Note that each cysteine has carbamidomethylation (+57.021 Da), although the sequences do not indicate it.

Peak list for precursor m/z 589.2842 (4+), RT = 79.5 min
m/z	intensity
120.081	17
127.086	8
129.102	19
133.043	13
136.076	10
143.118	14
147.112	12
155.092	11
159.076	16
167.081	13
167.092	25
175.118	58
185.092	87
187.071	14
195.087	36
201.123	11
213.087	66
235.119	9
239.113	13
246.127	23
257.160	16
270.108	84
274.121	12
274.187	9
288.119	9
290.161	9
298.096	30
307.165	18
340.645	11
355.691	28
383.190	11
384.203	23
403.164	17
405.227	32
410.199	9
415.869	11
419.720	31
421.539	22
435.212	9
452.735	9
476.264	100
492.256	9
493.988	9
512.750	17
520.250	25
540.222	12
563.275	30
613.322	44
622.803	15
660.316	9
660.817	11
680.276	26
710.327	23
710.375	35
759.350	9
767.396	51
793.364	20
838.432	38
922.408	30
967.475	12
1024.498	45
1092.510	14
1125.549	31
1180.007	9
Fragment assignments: 175.118 y1, 274.187 y2, 405.227 y3, 476.264 y4, 613.322 y5, 307.165 y5++, 710.375 y6, 355.691 y6++, 767.396 y7, 384.203 y7++, 838.432 y8, 419.720 y8++, 967.475 y9, 1024.498 y10, 512.750 y10++, 1125.549 y11, 563.275 y11++, 421.539 y12+++, 660.316 y13++, 213.087 b2, 270.108 b3, 383.190 b4, 520.250 b5, 680.276 b6, 340.645 b6++, 793.364 b7, 922.408 b8, 1092.510 b10, 257.160 y2-NH3, 622.803 y12-H2O++, 185.092 a2, 492.256 a5, 159.076 internal-TG, 167.092 internal-GH-CO, 187.071 internal-GE, 195.087 internal-GH, 235.119 internal-PH, 239.113 internal-HT, 246.127 internal-CL-CO, 274.121 internal-CL, 288.119 internal-TGE, 298.096 internal-HC, 403.164 internal-CLE, 540.222 internal-HCLE, 133.043 Imm-C(cam), 660.817 y13++ isotope
Best hit: (+26.02)-DAGLHCLELGHTGEAGPHAMVR (confidence 0.90)
Error: +0.9 ppm
Explained intensity: 86%
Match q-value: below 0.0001
Protein: Phosphoribosylformylglycinamidine synthase (PFAS, O15067)
Position in protein: 970-991
Taxon: Homo sapiens

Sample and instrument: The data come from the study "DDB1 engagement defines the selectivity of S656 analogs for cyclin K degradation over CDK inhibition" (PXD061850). The analysed material came from Homo sapiens. Conditions of this sample: strain: OCI-AML5; material: cells. Proteolysis: trypsin. Which instrument and fragmentation? Q Exactive HF and HCD.